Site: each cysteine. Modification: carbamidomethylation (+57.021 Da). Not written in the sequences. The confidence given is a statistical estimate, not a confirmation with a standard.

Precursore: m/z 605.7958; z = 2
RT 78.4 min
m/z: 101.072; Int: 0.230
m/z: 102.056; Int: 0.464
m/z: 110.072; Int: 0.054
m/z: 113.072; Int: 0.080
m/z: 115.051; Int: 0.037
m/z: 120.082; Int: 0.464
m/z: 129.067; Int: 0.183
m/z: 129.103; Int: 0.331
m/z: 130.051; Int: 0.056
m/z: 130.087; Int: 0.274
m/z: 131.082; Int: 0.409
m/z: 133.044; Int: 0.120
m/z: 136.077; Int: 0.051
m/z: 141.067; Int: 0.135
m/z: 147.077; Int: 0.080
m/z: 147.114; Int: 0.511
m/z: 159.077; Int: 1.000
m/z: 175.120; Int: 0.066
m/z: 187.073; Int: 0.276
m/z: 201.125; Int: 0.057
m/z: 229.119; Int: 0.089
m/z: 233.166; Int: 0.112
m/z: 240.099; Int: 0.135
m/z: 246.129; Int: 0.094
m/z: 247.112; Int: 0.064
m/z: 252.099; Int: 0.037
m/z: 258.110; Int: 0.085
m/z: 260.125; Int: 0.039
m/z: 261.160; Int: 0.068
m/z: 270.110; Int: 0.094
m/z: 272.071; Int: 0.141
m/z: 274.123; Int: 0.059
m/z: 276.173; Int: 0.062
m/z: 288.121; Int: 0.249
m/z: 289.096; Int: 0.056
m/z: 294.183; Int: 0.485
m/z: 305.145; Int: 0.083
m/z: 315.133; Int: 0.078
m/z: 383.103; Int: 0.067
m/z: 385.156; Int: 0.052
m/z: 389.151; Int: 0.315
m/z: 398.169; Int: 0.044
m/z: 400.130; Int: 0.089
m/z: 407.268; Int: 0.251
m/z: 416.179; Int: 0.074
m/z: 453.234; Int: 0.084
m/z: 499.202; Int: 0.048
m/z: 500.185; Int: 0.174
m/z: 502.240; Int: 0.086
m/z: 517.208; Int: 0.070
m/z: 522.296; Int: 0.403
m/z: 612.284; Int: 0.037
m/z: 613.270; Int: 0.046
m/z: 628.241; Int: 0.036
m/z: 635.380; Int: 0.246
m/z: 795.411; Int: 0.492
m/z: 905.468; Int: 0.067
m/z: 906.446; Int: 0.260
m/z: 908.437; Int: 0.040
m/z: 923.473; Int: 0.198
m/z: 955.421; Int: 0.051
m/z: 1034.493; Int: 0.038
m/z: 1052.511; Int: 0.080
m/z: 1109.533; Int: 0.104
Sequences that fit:
1. TGEQCIDLFK, very high
Mods: only the fixed ones
Molecular formula: C52H83N13O18S
Monoisotopic mass: 1209.5700 Da
Backbone bonds with an ion: 9 of 9
Protein match: Acetyl-CoA hydrolase (ACH1, P83773)
Residues: 20-29
Observed mass: 1209.577 Da
Residues the ladder does not order: none
Interpreted peaks:
* 159.077 = b2
* 147.114 = y1
* 795.411 = y6
* 294.183 = y2
* 102.056 = Imm-E
* 120.082 = Imm-F
* 131.082 = a2
* 522.296 = y4
* 129.103 = y1-H2O
* 389.151 = int(CID)
* 187.073 = int(GE)
* 130.087 = y1-NH3
* 906.446 = y7-NH3
* 407.268 = y3
* 288.121 = b3
* 635.380 = y5
* 101.072 = Imm-Q
* 923.473 = y7
* 240.099 = int(EQ-H2O)
* 141.067 = b2-H2O
* 133.044 = Imm-C(cam)
* 233.166 = int(LF-CO)
* 1109.533 = y9
* 246.129 = int(CI-CO)
* 270.110 = b3-H2O
* 229.119 = int(ID)
* 502.240 = int(CIDL)
* 258.110 = int(EQ)
* 453.234 = y7-H2O(2+)
* 1052.511 = y8
* 315.133 = int(GEQ)
* 416.179 = b4
* 517.208 = int(QCID)
* 261.160 = int(LF)
* 905.468 = y7-H2O
* 276.173 = y2-H2O
* 274.123 = int(CI)
* 201.125 = int(ID-CO)
* 289.096 = int(QC)
* 398.169 = b4-H2O
* 260.125 = a3

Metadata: Origin (species): Candida albicans. Digestion protease: trypsin. The peptide ions were fragmented by HCD; the mass spectrometer was LTQ Orbitrap Elite.